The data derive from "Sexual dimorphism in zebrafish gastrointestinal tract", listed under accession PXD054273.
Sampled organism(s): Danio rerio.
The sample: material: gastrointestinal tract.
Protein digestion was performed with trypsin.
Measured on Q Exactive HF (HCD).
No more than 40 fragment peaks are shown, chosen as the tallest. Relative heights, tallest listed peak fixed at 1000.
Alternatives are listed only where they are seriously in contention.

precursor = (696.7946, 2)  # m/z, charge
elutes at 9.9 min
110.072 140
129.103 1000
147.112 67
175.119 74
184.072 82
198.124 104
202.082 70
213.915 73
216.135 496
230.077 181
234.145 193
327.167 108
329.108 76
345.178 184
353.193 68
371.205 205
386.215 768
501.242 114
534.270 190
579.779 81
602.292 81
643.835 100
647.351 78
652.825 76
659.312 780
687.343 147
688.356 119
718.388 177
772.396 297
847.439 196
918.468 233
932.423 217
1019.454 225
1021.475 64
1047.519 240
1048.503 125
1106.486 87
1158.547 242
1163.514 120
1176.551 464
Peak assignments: y_1+ +R 175.119; y_3+ +PN 386.215; y_4+ +D 501.242; y_5+ +T 602.292; y_6+ +G 659.312; y_7+ +I 772.396; y_8+ +C[+57.0215] 932.423; y_9+ +S 1019.454; y_10+ +S 1106.486; y_11+ +G 1163.514; b_2+ +[+27.9949]-NS 230.077; a_2+ 202.082
Top candidate: [+27.9949]-NSGSSC[+57.0215]IGTDPNR, probability 70% / NS[+27.9949]GSSC[+57.0215]IGTDPNR, probability 20%
Source protein: Carboxypeptidase B (cpb1, F1QJN9)
Neutral mass: 1391.575 Da